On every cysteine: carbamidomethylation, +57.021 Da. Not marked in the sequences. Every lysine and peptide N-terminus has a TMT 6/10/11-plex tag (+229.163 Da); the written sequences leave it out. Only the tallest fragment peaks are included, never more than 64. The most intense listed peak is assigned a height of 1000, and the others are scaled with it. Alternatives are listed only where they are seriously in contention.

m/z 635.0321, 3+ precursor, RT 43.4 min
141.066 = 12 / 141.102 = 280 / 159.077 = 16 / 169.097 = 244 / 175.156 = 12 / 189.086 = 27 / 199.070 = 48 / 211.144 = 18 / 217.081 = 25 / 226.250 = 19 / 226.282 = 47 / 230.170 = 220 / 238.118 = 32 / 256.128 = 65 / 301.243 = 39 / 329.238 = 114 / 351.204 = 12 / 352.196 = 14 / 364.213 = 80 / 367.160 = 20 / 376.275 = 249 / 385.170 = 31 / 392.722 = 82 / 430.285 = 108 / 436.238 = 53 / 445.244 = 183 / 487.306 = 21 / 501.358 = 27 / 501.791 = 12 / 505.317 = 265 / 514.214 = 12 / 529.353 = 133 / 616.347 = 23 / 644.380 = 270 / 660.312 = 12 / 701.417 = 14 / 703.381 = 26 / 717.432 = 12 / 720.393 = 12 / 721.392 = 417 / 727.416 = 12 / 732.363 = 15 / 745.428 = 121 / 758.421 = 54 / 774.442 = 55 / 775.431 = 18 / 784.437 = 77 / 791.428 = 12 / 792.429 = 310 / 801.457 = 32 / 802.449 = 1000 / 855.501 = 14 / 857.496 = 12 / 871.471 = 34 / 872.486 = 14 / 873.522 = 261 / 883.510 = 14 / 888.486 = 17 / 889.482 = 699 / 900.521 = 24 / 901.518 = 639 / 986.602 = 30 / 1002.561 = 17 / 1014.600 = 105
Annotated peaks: 376.275 -> y1 +K, 505.317 -> y2 +E, 721.392 -> y4 +SE, 792.429 -> y5 +A, 889.482 -> y6 +P, 445.244 -> y6²⁺, 1002.561 -> y7 +I, 501.791 -> y7²⁺, 329.238 -> b1 +V, 430.285 -> b2 +T, 529.353 -> b3 +V, 644.380 -> b4 +D, 745.428 -> b5 +T, 802.449 -> b6 +G, 901.518 -> b7 +V, 1014.600 -> b8 +I, 487.306 -> y2-H2O, 616.347 -> y3-H2O, 703.381 -> y4-H2O, 352.196 -> y4-H2O²⁺, 871.471 -> y6-H2O, 436.238 -> y6-H2O²⁺, 727.416 -> b5-H2O, 784.437 -> b6-H2O, 883.510 -> b7-H2O, 301.243 -> a1, 501.358 -> a3, 717.432 -> a5, 873.522 -> a7, 986.602 -> a8, 141.066 -> int. TG-H2O, 141.102 -> int. PA-CO, 159.077 -> int. TG, 169.097 -> int. PA, 189.086 -> int. DT-CO, 199.070 -> int. DT-H2O, 211.144 -> int. IP, 217.081 -> int. DT, 238.118 -> int. PAS-H2O, 256.128 -> int. PAS, 385.170 -> int. PASE, 514.214 -> int. PASEE, 230.170 -> whole tag
Best hit: VTVDTGVIPASEEK, secure, 99%
Modified residues: only the fixed ones | Monoisotopic mass: 1902.0716 Da | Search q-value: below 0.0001 | Taxon: Homo sapiens | Observed mass: 1902.074 Da | Stretches of unproven order: S11-E12

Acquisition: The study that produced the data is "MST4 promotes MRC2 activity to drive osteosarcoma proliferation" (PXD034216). Sample origin: Homo sapiens. Conditions of this sample: strain: SaOS-2; material: osteosarcoma cells; tmt mix: MST4 overexpression and empty vector control, three replicates each. Cleaved with trypsin. The peptide ions were fragmented by HCD; the mass spectrometer was Orbitrap Fusion.